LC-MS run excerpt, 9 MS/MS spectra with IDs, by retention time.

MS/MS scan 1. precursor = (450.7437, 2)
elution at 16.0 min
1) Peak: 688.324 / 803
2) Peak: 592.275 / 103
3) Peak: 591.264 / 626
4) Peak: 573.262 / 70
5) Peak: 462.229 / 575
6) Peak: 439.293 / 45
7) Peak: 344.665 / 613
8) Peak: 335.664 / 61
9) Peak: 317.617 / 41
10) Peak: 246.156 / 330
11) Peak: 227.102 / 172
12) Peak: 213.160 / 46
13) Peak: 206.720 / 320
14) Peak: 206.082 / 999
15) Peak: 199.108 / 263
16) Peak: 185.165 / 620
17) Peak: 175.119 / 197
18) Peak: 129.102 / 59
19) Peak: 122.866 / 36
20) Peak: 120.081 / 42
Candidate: VLPESEAR
How sure: 0.99
Close rivals: -
Ions assigned:
- 688.324: y6
- 185.165: a2
- 344.665: y6^2+
- 462.229: y4
- 246.156: y2
- 199.108: internal PE-CO
- 175.119: y1
- 227.102: internal PE
- 573.262: y5-H2O
- 335.664: y6-H2O^2+
- 213.160: b2

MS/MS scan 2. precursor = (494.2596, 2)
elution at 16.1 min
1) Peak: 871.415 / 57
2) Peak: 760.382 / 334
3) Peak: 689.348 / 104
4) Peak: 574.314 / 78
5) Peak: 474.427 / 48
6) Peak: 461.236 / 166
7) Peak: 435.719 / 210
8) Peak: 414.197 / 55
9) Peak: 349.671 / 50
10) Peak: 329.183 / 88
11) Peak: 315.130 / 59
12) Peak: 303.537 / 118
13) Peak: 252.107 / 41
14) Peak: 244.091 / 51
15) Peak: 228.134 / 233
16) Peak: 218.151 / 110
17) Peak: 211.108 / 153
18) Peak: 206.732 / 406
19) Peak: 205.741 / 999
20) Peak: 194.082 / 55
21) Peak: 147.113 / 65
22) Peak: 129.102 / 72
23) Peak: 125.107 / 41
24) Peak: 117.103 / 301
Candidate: VQADLNEAK
How sure: 0.99
Close rivals: -
Ions assigned:
- 760.382: y7
- 228.134: b2
- 435.719: y8-H2O^2+
- 461.236: y4
- 211.108: b2-NH3
- 218.151: y2
- 689.348: y6
- 329.183: y3-H2O
- 574.314: y5
- 129.102: y1-H2O
- 147.113: y1
- 315.130: internal QAD
- 871.415: y8-NH3
- 414.197: b4
- 244.091: internal NE

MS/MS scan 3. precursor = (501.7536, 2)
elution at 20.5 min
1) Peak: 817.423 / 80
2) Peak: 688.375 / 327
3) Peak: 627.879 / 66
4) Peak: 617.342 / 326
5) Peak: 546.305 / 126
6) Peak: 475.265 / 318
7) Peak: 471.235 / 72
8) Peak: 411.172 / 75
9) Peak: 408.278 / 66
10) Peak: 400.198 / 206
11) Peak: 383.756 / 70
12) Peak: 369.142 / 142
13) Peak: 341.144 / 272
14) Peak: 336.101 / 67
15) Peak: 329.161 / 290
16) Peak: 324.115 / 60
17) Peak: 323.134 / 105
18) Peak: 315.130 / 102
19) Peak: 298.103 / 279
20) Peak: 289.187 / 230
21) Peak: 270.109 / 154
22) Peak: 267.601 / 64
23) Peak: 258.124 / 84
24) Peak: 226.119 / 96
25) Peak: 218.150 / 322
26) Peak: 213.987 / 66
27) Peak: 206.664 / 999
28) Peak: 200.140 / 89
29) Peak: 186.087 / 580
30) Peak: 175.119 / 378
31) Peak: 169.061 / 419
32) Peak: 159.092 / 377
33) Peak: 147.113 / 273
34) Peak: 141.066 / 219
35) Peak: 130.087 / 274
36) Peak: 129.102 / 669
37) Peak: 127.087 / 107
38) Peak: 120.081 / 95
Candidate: ANEAAAWAAK
How sure: 0.99
Close rivals: -
Ions assigned:
- 129.102: y1-H2O
- 186.087: b2
- 169.061: b2-NH3
- 159.092: immonium W
- 688.375: y7
- 617.342: y6
- 218.150: y2
- 475.265: y4
- 329.161: internal AAW
- 298.103: b3-NH3
- 130.087: y1-NH3
- 147.113: y1
- 289.187: y3
- 400.198: internal AAAW
- 369.142: b4-NH3
- 546.305: y5
- 315.130: b3
- 200.140: y2-H2O
- 258.124: internal AW
- 817.423: y8

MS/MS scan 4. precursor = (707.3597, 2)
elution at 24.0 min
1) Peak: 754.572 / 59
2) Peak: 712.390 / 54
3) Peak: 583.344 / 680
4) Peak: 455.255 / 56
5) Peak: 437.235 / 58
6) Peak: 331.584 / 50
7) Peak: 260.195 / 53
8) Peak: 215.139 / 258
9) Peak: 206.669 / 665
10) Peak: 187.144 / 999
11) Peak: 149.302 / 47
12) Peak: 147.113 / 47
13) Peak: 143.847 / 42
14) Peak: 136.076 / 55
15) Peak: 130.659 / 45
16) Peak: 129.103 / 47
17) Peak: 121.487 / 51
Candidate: TIETQEEPPEIK
How sure: 0.90
Close rivals: -
Ions assigned:
- 187.144: a2
- 583.344: y5
- 215.139: b2
- 712.390: y6
- 260.195: y2
- 129.103: y1-H2O
- 147.113: y1

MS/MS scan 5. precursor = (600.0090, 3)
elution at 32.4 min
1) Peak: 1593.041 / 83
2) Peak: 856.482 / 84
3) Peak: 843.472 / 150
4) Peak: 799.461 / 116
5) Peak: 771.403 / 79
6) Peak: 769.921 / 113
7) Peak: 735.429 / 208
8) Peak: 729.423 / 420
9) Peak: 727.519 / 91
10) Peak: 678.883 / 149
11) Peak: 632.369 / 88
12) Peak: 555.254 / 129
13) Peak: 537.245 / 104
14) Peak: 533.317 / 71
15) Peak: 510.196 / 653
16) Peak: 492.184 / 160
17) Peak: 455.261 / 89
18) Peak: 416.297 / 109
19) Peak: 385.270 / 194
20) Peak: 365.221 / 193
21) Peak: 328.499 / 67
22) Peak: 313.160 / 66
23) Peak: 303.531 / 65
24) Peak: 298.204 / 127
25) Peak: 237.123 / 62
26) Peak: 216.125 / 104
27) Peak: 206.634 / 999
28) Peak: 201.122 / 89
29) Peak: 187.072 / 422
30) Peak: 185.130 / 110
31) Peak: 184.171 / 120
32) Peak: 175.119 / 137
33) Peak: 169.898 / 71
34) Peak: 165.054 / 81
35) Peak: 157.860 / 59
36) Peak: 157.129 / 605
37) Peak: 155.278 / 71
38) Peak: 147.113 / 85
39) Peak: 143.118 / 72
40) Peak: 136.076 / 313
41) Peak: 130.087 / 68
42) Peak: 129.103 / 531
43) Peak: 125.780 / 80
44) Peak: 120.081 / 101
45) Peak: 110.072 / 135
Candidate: ALSDKLDLVNPSEIRK
How sure: 0.90
Close rivals: -
Ions assigned:
- 129.103: y1-H2O
- 729.423: y6
- 365.221: y6^2+
- 843.472: y7
- 185.130: b2
- 416.297: y3
- 632.369: y5
- 147.113: y1
- 856.482: b8
- 130.087: y1-NH3

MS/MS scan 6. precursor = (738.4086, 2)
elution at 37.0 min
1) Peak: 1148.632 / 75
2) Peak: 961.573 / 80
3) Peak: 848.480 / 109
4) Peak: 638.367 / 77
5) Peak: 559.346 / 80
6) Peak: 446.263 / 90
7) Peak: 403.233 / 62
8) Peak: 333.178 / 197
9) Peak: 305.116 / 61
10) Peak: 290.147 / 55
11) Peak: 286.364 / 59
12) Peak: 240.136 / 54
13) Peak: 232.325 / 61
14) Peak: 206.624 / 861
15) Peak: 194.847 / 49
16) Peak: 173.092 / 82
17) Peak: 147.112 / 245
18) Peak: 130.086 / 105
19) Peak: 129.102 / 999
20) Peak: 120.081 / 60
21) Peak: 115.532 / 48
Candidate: AEKGEIAFALIGEK
How sure: 0.99
Close rivals: -
Ions assigned:
- 129.102: y1-H2O
- 147.112: y1
- 333.178: y3
- 848.480: y8
- 130.086: y1-NH3
- 446.263: y4
- 173.092: a2
- 559.346: y5
- 961.573: y9
- 638.367: y12^2+
- 403.233: internal IAFA
- 120.081: immonium F

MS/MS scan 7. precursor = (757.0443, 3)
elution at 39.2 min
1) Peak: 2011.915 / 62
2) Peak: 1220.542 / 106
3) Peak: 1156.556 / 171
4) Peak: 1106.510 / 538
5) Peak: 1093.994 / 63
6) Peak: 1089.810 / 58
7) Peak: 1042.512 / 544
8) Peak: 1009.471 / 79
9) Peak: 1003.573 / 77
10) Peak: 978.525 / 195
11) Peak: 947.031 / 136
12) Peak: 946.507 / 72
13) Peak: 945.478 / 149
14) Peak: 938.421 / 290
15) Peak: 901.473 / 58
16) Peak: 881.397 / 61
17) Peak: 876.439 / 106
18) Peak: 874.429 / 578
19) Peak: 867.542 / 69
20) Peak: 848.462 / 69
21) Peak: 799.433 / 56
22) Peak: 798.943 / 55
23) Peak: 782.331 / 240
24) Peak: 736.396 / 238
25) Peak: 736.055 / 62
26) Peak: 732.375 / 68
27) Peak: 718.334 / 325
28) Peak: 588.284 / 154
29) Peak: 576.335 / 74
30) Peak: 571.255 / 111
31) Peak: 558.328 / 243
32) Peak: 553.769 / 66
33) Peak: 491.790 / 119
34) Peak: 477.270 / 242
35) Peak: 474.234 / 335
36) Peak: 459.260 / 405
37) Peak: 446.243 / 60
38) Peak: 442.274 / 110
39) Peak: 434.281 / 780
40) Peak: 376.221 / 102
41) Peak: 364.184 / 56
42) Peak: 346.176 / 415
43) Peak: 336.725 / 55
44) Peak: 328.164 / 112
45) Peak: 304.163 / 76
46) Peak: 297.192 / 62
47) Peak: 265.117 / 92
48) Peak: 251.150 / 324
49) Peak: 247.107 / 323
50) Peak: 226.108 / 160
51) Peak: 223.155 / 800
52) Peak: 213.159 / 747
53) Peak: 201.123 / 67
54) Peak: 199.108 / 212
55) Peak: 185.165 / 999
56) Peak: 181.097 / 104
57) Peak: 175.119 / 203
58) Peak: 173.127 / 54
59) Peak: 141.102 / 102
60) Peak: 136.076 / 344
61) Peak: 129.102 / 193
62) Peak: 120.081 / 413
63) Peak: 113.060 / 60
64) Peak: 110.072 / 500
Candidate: LVYTVPTFQNPAGVTM[Oxidation]TEER
How sure: 0.99
Close rivals: -
Ions assigned:
- 185.165: a2
- 213.159: b2
- 1042.512: y10-CH4SO
- 1106.510: y10
- 346.176: internal PTF
- 120.081: immonium F
- 459.260: b4-H2O
- 136.076: immonium Y
- 474.234: internal PTFQ
- 718.334: y6-CH4SO
- 938.421: y8
- 558.328: b5-H2O
- 477.270: b4
- 782.331: y6
- 175.119: y1
- 1156.556: y11-CH4SO
- 328.164: internal PTF-H2O
- 1220.542: y11
- 376.221: b3
- 1009.471: y9
- 304.163: y2
- 576.335: b5
- 553.769: y10^2+
- 881.397: y7
- 364.184: internal VYT

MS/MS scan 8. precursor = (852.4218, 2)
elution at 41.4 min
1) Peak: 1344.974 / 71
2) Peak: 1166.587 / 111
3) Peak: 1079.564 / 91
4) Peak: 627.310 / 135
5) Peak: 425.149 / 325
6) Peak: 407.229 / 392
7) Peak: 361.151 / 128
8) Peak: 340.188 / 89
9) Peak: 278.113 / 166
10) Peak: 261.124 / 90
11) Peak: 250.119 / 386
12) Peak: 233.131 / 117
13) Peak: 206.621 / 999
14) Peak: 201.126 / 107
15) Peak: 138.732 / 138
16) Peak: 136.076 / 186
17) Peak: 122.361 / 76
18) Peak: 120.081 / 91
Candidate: NYM[Oxidation]ISPEILGYPYK
How sure: 0.90
Close rivals: -
Ions assigned:
- 407.229: y3
- 250.119: a2
- 425.149: b3
- 136.076: immonium Y
- 278.113: b2
- 627.310: y5
- 361.151: b3-CH4SO
- 233.131: internal M[Oxidation]I-CO
- 1166.587: y10
- 1079.564: y9
- 261.124: internal M[Oxidation]I
- 340.188: internal PEI

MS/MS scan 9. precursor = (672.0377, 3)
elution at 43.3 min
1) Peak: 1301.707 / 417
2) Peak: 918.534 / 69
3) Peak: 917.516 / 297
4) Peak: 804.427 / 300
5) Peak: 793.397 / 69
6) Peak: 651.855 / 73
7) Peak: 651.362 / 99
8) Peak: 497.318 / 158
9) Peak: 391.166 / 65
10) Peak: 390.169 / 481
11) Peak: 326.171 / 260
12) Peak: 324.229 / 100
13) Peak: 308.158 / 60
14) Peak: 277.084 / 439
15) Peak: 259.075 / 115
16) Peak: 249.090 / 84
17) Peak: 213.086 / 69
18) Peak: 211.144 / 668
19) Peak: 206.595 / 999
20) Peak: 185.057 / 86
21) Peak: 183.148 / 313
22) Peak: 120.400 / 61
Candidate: M[Oxidation]ELPILPTSVIGSYPKPR
How sure: 0.90
Close rivals: -
Ions assigned:
- 211.144: internal LP
- 390.169: b3
- 277.084: b2
- 1301.707: y12
- 183.148: internal LP-CO
- 804.427: y7
- 917.516: y8
- 326.171: b3-CH4SO
- 497.318: y4
- 259.075: b2-H2O
- 324.229: internal LPI
- 651.362: y12^2+
- 249.090: a2
- 213.086: b2-CH4SO

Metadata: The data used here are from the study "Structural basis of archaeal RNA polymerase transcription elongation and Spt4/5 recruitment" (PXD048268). Sample: Pyrococcus furiosus. Structure-function study of archaeal RNA polymerase and Spt4/5 in Pyrococcus furiosus. Affinity purification-mass spectrometry compared His-tagged RNA polymerase (rpoD-tagged strain) pulldowns with a His-tag-only control strain to identify interacting proteins, four replicates each. Conditions of this sample: material: His-tag affinity eluate from cell lysate; genotype: His-tagged rpoD (RNA polymerase subunit D); treatment: pulldown bait: His-tagged RNA polymerase; time: 12 hours growth; medium: half-strength SME with yeast extract, peptone, pyruvate; setting: 95 °C, anaerobic. Digest: trypsin. Run on Q Exactive HF.